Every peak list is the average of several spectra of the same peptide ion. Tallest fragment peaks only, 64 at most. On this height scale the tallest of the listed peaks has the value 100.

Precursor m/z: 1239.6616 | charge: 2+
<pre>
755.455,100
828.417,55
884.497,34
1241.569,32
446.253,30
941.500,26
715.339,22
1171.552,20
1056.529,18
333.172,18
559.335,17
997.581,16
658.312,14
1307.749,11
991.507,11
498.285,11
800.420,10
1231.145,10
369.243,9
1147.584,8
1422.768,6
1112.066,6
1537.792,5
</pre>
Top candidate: AIALEC[+57.0215]GILDDPNVLEPVIIEGK [high, 99%]
PTMs: carbamidomethylation on C6 | Formula: C110H184N26O36S | Calculated monoisotopic mass: 2477.3087 Da | Cleavages seen: 16 of 22
Fragment matches: 333.172 [y3], 369.243 [b4], 446.253 [y4], 498.285 [b5], 559.335 [y5], 658.312 [b6], 715.339 [b7], 755.455 [y7], 800.420 [a8], 828.417 [b8], 884.497 [y8], 941.500 [b9], 997.581 [y9], 1056.529 [b10], 1112.066 [y20^2], 1147.584 [y21^2], 1171.552 [b11], 1231.145 [parent-NH3^2], 1307.749 [y12], 1422.768 [y13], 1537.792 [y14]

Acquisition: This sample is of Zea mays origin. Precursors were fragmented using CID.